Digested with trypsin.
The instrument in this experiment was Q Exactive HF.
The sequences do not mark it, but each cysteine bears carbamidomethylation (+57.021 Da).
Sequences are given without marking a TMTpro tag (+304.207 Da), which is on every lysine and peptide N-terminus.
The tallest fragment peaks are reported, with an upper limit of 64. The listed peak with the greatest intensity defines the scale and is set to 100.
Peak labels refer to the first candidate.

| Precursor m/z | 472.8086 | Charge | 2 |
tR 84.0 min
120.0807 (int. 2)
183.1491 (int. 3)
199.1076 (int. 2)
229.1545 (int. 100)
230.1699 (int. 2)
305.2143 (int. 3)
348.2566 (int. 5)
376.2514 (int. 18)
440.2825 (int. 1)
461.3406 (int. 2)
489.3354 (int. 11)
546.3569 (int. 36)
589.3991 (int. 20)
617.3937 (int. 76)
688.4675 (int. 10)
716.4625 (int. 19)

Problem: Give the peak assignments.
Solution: y2 +PL (229.1545), b1 +A (376.2514), b2 +I (489.3354), b3 +G (546.3569), b4 +A (617.3937), b5 +V (716.4625), a1 (348.2566), a2 (461.3406), a4 (589.3991), a5 (688.4675), cleaved tag (305.2143)

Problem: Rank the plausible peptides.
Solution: AIGAVPL
Estimated confidence: confident

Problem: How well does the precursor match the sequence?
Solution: With a calculated m/z of 472.8086, the error comes to -0.1 ppm.